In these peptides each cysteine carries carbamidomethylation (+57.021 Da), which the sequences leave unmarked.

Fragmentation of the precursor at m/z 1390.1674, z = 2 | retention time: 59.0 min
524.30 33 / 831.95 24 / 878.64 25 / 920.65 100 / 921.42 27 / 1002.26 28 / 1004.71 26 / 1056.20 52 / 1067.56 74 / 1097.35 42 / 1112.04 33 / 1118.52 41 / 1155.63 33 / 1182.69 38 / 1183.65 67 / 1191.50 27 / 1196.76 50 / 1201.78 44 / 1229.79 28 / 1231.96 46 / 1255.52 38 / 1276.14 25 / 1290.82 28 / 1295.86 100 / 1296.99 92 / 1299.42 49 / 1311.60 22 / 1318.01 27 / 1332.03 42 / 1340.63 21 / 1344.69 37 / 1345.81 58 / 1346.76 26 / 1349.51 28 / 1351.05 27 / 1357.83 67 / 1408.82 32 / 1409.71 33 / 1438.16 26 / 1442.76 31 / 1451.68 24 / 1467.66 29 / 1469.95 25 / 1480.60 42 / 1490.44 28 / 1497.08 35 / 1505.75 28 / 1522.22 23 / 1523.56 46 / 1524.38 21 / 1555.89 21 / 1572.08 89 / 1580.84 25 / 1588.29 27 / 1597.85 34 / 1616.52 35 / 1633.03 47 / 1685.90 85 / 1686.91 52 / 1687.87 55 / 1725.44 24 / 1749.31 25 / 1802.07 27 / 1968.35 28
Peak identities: 524.30 [y4], 920.65 [y7], 1067.56 [y8], 1182.69 [y9], 1295.86 [y10], 1408.82 [y11], 1572.08 [y12], 1685.90 [y13], 1597.85 [b15], 1191.50 [b12-NH3], 1467.66 [b14-NH3], 1580.84 [b15-NH3], 1296.99 [y10 isotope], 1409.71 [y11 isotope], 1686.91 [y13 isotope]
Call: SDSVTDSGPTFNYLLDM(ox)PLWYLTK
Match confidence: 0.90
Mods: oxidation on M17 | Precursor mass error: +3.7 ppm | Share of listed intensity explained: 33% | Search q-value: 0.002 | Species: Homo sapiens | Measured neutral mass: 2778.320 Da

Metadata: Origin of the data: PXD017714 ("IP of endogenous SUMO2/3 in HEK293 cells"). Organism: Homo sapiens. Recorded for this sample: strain: HEK293 Flp-In T-REx; material: cells; genotype: tetracycline-inducible BirA*-glucocorticoid receptor (wild type GR); treatment: vehicle (ethanol); time: 2 h; temperature: 37 °C (no heat shock); extract: SUMO2/3 immunoprecipitation. Proteins were cut into peptides with trypsin. Instrument = LTQ Orbitrap Elite; fragmentation = CID. Fragment m/z values are accurate only to about 0.5.